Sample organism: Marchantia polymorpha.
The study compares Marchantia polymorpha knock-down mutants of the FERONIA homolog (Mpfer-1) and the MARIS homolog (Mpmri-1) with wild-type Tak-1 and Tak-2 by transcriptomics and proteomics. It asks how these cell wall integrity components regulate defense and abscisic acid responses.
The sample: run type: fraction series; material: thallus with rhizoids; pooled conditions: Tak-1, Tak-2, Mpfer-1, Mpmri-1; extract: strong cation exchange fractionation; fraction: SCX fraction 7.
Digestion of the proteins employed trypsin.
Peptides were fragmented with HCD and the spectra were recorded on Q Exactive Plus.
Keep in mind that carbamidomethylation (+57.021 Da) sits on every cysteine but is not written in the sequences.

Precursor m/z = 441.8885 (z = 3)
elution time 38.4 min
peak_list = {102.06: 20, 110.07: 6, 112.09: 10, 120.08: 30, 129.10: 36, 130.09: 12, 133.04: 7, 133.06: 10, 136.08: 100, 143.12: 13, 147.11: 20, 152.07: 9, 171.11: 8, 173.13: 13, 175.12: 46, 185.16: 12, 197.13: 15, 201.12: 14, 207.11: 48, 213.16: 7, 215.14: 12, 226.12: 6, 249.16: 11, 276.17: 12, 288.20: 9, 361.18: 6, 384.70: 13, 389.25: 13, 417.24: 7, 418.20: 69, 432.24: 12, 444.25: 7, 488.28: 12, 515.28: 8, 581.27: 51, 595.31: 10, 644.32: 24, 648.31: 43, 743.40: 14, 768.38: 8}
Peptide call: KSLDAEVYGADR (confidence 99%)
Modifications: none; Chemical formula: C56H90N16O21; Monoisotopic mass: 1322.6466 Da; Precursor mass error: -2.2 ppm; Matched intensity: 49%; Backbone bonds with an ion: 7 of 11; Neutral mass: 1322.644 Da; Residues the ladder does not order: K1-D4, A10-D11
Peaks accounted for: y1 at 175.12; y3 at 361.18; y4 at 418.20; y5 at 581.27; b4 at 444.25; b5 at 515.28; b6 at 644.32; b7 at 743.40; internal SL-CO at 173.13; internal SL at 201.12; imm E at 102.06; imm R-NH3 at 112.09; imm Y at 136.08